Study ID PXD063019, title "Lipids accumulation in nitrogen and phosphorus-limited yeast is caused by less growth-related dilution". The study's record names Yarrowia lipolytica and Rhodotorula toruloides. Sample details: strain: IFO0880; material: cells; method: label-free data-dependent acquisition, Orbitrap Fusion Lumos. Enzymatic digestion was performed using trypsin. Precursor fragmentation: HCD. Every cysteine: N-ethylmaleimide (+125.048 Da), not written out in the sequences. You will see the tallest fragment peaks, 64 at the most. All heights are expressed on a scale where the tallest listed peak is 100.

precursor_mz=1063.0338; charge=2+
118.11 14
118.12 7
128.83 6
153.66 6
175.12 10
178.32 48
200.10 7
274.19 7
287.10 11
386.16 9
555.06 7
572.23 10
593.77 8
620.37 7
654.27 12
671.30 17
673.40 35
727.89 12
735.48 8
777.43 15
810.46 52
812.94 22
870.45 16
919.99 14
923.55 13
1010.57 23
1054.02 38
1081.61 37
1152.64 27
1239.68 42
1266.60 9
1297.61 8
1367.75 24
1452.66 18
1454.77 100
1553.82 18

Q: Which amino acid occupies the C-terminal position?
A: Residue: arginine (R).

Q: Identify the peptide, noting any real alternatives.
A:
* GNDVDAVSQSAASIHGQTLVR, 99%

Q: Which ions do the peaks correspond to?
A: 175.12 [y1] | 274.19 [y2] | 287.10 [b3] | 386.16 [b4] | 572.23 [b6] | 654.27 [b7-NH3] | 671.30 [b7] | 673.40 [y6] | 727.89 [y14^2+] | 777.43 [y15^2+] | 810.46 [y7] | 812.94 [y16^2+] | 870.45 [y17^2+] | 919.99 [y18^2+] | 923.55 [y8] | 1010.57 [y9] | 1054.02 [precursor-H2O^2+] | 1081.61 [y10] | 1152.64 [y11] | 1239.68 [y12] | 1297.61 [b14-H2O] | 1367.75 [y13] | 1452.66 [b15] | 1454.77 [y14] | 1553.82 [y15]